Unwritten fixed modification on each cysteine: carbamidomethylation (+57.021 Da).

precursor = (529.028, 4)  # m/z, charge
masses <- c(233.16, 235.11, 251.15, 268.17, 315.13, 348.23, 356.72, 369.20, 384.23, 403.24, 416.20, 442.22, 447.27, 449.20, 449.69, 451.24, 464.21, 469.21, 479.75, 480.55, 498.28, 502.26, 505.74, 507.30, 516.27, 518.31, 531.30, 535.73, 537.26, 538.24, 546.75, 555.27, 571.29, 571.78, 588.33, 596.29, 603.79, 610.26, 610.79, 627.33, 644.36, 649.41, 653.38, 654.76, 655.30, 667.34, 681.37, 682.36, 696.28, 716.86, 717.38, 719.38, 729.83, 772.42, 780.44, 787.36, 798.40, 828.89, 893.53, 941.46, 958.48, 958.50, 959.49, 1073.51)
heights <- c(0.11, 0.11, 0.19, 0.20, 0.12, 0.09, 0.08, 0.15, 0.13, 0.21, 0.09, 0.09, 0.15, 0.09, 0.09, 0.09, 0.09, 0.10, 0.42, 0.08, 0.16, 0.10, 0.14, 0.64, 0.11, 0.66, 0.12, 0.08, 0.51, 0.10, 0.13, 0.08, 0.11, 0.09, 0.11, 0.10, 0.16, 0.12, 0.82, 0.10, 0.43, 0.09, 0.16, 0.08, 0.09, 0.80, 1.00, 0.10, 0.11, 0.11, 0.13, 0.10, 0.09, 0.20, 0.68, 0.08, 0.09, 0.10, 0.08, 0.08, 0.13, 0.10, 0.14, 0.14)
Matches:
1. HLPVAYVLFDGEQHGFRK (confident)
Molecular formula: C99H145N27O25
Cleavages seen: 13 of 17
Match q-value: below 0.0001
Observed mass: 2112.083 Da
Order taken from the database: H1-L2, P3-V4, F16-K18
Fragment assignments: 235.11 [int. AY], 251.15 [b2+], 268.17 [int. PVA], 315.13 [int. GEQ], 447.27 [b4+], 451.24 [y7++], 479.75 [y8++], 507.30 [y4+], 518.31 [b5+], 537.26 [y9++], 555.27 [b15+++], 610.79 [y10++], 627.33 [y5-NH3+], 644.36 [y5+], 653.38 [a6+], 667.34 [y11++], 681.37 [b6+], 716.86 [y12++], 772.42 [y6+], 780.44 [b7+], 798.40 [y13++], 893.53 [b8+], 941.46 [y8-NH3+], 958.48 [y8+], 959.49 [y8+ iso1], 1073.51 [y9+]

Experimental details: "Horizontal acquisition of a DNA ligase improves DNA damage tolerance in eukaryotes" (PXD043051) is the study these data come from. Taxon: Adineta vaga. The protease used was trypsin. The instrument in this experiment was timsTOF Pro.